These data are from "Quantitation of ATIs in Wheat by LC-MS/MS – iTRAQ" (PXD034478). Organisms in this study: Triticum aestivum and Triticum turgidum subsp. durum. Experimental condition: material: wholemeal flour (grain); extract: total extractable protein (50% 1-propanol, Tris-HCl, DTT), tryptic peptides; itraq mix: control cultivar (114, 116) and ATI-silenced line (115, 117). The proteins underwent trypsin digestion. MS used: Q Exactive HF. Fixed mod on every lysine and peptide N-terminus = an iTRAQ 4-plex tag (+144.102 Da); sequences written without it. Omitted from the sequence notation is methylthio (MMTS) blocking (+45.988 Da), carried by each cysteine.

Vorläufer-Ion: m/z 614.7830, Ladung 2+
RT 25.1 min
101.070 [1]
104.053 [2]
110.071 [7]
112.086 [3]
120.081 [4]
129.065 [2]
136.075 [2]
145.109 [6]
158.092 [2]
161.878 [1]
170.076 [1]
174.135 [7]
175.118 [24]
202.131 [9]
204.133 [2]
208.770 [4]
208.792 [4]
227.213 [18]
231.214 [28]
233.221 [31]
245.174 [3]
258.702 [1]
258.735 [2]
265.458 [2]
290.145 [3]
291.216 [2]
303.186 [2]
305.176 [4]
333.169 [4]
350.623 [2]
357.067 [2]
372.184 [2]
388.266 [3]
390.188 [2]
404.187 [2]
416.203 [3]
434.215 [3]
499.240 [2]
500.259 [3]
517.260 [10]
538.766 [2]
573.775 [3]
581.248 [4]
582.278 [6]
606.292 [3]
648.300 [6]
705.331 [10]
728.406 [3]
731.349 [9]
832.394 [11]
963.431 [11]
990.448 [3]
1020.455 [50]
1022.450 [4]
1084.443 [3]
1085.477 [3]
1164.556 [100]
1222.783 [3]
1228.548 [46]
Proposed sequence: GMTM[Oxidation]MLNDR
Certainty: 90%
PTMs: oxidation on M4
Chemical formula: C45[13C]3H85N14[15N]O16S3
Theoretical neutral mass: 1227.5532 Da
Intensity explained: 31%
Bonds covered: 7 of 8
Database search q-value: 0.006
Ion assignments:
101.070 [1] <?>
104.053 [2] <imm. M>
110.071 [7] <?>
112.086 [3] <imm. R-NH3>
120.081 [4] <?>
129.065 [2] <?>
136.075 [2] <?>
145.109 [6] <whole tag>
158.092 [2] <y1-NH3>
161.878 [1] <?>
170.076 [1] <?>
174.135 [7] <a1>
175.118 [24] <y1>
202.131 [9] <b1>
204.133 [2] <?>
208.770 [4] <?>
208.792 [4] <?>
227.213 [18] <?>
231.214 [28] <?>
233.221 [31] <?>
245.174 [3] <?>
258.702 [1] <?>
258.735 [2] <?>
265.458 [2] <?>
290.145 [3] <y2>
291.216 [2] <?>
303.186 [2] <?>
305.176 [4] <a2>
333.169 [4] <b2>
350.623 [2] <?>
357.067 [2] <?>
372.184 [2] <?>
388.266 [3] <?>
390.188 [2] <?>
404.187 [2] <y3>
416.203 [3] <b3-H2O>
434.215 [3] <b3>
499.240 [2] <?>
500.259 [3] <?>
517.260 [10] <?>
538.766 [2] <?>
573.775 [3] <?>
581.248 [4] <b4>
582.278 [6] <?>
606.292 [3] <?>
648.300 [6] <?>
705.331 [10] <?>
728.406 [3] <?>
731.349 [9] <y6-CH4SO>
832.394 [11] <y7-CH4SO>
963.431 [11] <y8-CH4SO>
990.448 [3] <b8-CH4SO>
1020.455 [50] <?>
1022.450 [4] <?>
1084.443 [3] <?>
1085.477 [3] <?>
1164.556 [100] <?>
1222.783 [3] <?>
1228.548 [46] <precursor>